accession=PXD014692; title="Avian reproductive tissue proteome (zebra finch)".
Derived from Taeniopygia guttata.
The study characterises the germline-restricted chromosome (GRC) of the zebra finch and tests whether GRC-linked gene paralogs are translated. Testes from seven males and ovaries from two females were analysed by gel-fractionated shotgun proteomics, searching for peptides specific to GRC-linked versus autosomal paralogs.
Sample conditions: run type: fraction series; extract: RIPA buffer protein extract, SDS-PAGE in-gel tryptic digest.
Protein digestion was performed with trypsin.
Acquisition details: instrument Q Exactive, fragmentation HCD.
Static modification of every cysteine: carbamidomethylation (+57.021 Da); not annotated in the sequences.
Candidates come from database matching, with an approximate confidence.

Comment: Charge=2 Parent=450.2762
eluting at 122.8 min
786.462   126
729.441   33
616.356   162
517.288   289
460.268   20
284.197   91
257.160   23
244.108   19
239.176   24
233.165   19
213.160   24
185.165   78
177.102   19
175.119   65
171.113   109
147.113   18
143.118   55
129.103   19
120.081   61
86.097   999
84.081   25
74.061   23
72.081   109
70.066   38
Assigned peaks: 72.081 is V immonium, 86.097 is L/I immonium, 143.118 is a2, 171.113 is b2, 175.119 is y1, 185.165 is internal-LV-CO, 213.160 is internal-LV, 244.108 is internal-GW, 257.160 is y2-NH3, 284.197 is b3, 460.268 is y3, 517.288 is y4, 616.356 is y5, 729.441 is y6, 786.462 is y7
Match: LGLVGWVR
P(correct): 99%
Next best: nothing close
Theoretical neutral mass: 898.5389 Da; Precursor error: -1.1 ppm; Intensity explained: 90%; Bonds covered: 6 of 7; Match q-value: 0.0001; Neutral mass: 898.538 Da